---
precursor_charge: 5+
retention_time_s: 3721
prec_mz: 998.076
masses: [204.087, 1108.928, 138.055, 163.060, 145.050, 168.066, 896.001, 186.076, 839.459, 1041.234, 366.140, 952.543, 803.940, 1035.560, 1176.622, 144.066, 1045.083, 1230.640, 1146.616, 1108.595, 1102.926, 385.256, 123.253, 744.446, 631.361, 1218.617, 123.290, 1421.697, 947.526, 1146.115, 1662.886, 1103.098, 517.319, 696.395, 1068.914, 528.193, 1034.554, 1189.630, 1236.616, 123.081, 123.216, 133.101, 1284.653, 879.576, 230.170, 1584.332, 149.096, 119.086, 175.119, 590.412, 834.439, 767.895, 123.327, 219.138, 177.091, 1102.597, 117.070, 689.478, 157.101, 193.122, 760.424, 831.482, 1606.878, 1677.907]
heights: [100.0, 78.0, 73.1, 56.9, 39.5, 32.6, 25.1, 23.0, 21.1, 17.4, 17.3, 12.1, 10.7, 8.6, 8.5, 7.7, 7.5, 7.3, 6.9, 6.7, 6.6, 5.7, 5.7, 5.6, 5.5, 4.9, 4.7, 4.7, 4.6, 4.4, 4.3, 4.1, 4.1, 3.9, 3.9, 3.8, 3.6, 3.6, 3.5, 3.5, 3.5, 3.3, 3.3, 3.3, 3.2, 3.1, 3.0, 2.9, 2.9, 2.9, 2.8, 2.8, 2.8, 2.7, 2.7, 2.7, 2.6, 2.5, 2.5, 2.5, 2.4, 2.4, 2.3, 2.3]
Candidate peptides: {"(+229.16)-TSVN(+1864.63)LSSDGQIIASQFMAYHK(+229.16)PLR": "90%"}
Modifications: a TMT 6/10/11-plex tag on the N-terminus, an N-glycan of composition HexNAc2Hex9 on N4 and a TMT 6/10/11-plex tag on K21
Intensity explained: 73%
From protein: NPC1-like intracellular cholesterol transporter 1 (Npc1l1, Q6T3U4)
Protein positions: 1035-1058
Organism: Mus musculus
Neutral mass: 4985.344 Da
Stretches of unproven order: T1-V3, G9-Q10, F16-Y19, H20-K21, P22-L23
Peaks accounted for: 138.06 -> ox HexNAc fragment; 144.07 -> ox HexNAc fragment; 168.07 -> ox HexNAc-2H2O; 175.12 -> y1; 186.08 -> ox HexNAc-H2O; 204.09 -> ox HexNAc; 230.17 -> tag ion; 366.14 -> ox HexHexNAc; 385.26 -> y3; 517.32 -> b3; 528.19 -> ox Hex2HexNAc; 631.36 -> b4; 696.40 -> y9(2+); 744.45 -> b5; 760.42 -> y10(2+); 803.94 -> y11(2+); 831.48 -> b6; 839.46 -> y12(2+); 879.58 -> y5; 896.00 -> y13(2+); 952.54 -> y14(2+); 1041.23 -> Y0(3+); 1045.08 -> y16(2+); 1102.60 -> y17(2+); 1103.10 -> y17(2+) 13C; 1108.93 -> Y1(3+); 1146.12 -> y18(2+); 1146.62 -> y18(2+) 13C; 1176.62 -> Y2(3+); 1189.63 -> y19(2+); 1218.62 -> b10; 1230.64 -> Y3(3+); 1284.65 -> Y4(3+); 1606.88 -> y11; 1662.89 -> Y1(2+); 1677.91 -> y12

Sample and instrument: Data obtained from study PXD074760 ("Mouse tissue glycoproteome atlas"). Sample: Mus musculus. This study builds a tissue-resolved N-glycoproteome and proteome atlas of adult male and female C57BL/6N mice across 19 tissues to find sex-linked glycosylation differences. For each tissue, digests from five male and five female mice plus a pooled reference were TMT11plex-labelled, then analysed as HILIC-enriched glycopeptide and unenriched peptide fractions. Recorded for this sample: strain: C57BL/6N; material: small intestine; extract: glycopeptide enriched (ZIC-HILIC); sex: 5 male and 5 female mice plus pooled reference in one TMT set. Enzyme: trypsin. Acquisition details: instrument Orbitrap Exploris 240, fragmentation HCD.